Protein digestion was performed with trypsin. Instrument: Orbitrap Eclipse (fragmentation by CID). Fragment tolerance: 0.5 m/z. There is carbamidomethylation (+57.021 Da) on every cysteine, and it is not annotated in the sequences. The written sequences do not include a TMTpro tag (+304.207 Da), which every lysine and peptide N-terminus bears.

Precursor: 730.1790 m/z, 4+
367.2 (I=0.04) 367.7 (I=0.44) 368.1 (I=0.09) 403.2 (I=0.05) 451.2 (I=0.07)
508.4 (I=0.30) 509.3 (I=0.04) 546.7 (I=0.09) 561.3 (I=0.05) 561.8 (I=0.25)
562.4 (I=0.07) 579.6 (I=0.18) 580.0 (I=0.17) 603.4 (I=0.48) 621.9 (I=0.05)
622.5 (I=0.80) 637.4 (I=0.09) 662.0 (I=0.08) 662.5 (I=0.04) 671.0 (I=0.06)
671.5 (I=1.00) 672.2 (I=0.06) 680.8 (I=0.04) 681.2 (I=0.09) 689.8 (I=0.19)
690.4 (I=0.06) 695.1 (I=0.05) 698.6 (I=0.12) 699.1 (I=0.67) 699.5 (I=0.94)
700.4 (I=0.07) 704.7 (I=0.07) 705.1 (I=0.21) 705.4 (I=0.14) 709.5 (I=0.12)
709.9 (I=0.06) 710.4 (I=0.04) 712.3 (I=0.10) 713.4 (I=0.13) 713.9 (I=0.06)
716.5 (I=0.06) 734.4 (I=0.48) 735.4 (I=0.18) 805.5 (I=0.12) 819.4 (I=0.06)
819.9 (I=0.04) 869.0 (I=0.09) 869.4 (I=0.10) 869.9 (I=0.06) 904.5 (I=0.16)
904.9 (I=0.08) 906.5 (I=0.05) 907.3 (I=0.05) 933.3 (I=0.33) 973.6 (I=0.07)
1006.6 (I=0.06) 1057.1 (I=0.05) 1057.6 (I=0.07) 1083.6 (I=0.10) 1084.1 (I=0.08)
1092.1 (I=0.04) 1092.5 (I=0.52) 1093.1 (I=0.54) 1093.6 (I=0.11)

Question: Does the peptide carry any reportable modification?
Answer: No, there is none to report.

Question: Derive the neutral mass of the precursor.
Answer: 2916.687 Da, found by subtracting 1.00728 from the m/z and multiplying the difference by 4.

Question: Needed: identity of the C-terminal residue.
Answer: Lysine, i.e. K.

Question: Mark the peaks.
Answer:
ion	m/z
y1	451.2
y2	508.4
y3	637.4
y4	734.4
y4^2	367.7
y5	805.5
y6	906.5
b4	690.4
b5^2	561.8
b8^2	709.5
b10^2	819.4
b11^2	869.4
b12^2	904.5
b13^2	933.3
b14^2	1006.6
b15^2	1057.1
b16^2	1093.1
y11-H2O^2	713.4
b16-H2O^2	1083.6
a3	561.3
y2 iso1	509.3
y4 iso1	735.4

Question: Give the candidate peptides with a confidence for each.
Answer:
1. ANVTKPVVGYVAGFTAPEGK (confidence 99%)

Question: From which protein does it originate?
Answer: Succinate--CoA ligase [ADP-forming] subunit alpha (sucD, A0A291QEC2), residues 228 to 247.

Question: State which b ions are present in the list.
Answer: b4, b5, b8, b10, b11, b12, b13, b14, b15 and b16.

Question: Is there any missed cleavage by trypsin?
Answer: There are none.